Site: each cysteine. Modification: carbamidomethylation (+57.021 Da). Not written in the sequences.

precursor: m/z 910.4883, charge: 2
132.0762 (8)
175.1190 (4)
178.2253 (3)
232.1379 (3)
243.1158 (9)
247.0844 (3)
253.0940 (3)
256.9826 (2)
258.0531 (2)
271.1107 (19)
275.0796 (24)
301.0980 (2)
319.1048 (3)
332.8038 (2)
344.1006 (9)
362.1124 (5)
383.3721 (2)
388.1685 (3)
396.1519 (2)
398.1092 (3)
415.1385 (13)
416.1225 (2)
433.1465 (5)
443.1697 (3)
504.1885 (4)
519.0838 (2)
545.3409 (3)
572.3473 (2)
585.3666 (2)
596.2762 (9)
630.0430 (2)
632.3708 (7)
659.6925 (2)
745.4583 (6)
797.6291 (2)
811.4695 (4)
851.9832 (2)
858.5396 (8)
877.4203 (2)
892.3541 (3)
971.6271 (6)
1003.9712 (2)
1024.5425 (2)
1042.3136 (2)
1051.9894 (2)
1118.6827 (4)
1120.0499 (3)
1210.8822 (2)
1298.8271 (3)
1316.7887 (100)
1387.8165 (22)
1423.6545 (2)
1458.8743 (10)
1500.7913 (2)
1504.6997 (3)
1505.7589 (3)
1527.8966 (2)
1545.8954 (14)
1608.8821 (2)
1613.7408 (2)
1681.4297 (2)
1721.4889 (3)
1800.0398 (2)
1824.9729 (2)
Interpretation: NCSAAPTFLLLSSILGR (firm, 99%)
Formula: C80H134N22O24S
Calculated monoisotopic mass: 1818.9662 Da
Mass error: -2.3 ppm
Share of listed intensity explained: 67%
Assignments: {"175.1190": "y1", "232.1379": "y2", "247.0844": "a2", "258.0531": "b2-NH3", "275.0796": "b2", "301.0980": "internal CSA-H2O", "319.1048": "internal CSA", "344.1006": "b3-H2O", "362.1124": "b3", "415.1385": "b4-H2O", "416.1225": "b4-NH3", "433.1465": "b4", "504.1885": "b5", "545.3409": "y5", "572.3473": "internal PTFLL", "632.3708": "y6", "745.4583": "y7", "858.5396": "y8", "971.6271": "y9", "1118.6827": "y10", "1316.7887": "y12", "1387.8165": "y13", "1458.8743": "y14", "1527.8966": "y15-H2O", "1545.8954": "y15"}

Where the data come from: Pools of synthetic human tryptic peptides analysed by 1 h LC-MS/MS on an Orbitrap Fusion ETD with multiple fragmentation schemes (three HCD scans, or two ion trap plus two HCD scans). The sample: run type: standard. Fragmentation used: HCD. Origin: chemical peptide synthesis.